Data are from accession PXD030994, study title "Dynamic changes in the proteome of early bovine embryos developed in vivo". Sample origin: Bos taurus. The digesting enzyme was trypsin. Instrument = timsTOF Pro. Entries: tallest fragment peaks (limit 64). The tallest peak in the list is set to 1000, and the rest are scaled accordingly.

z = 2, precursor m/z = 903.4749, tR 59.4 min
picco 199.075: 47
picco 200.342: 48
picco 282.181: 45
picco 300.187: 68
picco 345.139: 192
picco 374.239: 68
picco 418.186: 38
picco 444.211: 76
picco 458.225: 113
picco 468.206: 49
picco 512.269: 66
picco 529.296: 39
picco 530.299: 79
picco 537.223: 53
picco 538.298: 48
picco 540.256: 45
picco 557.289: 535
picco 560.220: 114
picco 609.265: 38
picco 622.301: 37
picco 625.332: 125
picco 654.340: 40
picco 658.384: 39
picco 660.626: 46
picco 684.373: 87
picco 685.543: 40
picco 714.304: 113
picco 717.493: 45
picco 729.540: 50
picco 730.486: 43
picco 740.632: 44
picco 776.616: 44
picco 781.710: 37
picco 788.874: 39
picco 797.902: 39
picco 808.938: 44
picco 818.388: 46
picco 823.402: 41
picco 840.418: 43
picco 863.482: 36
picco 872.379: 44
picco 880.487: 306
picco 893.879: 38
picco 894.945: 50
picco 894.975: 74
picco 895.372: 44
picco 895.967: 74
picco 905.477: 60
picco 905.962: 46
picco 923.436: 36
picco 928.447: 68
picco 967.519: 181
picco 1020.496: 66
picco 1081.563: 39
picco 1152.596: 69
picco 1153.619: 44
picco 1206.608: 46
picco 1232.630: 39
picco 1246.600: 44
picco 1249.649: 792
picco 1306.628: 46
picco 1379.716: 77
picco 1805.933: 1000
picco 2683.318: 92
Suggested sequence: IVSQEPANSPVFYLNK [very high]
PTMs: none
Formula: C83H128N20O25
Mass error: -0.4 ppm
Backbone bonds with an ion: 8 of 15
Taxon: Bos taurus
Precursor neutral mass: 1804.935 Da
Order not fixed by the main ion series: I1-S3, Q4-E5, P10-V11, F12-Y13, L14-K16
What each peak is:
1805.93  precursor
1249.65  y11
557.29  b5
880.49  y7
345.14  int. SQE
967.52  y8
625.33  y11(2+)
684.37  y5
1152.60  y10
300.19  b3
374.24  y3
282.18  b3-H2O
654.34  b6
529.30  a5
1232.63  y11-NH3
788.87  y14-NH3(2+)
1081.56  y9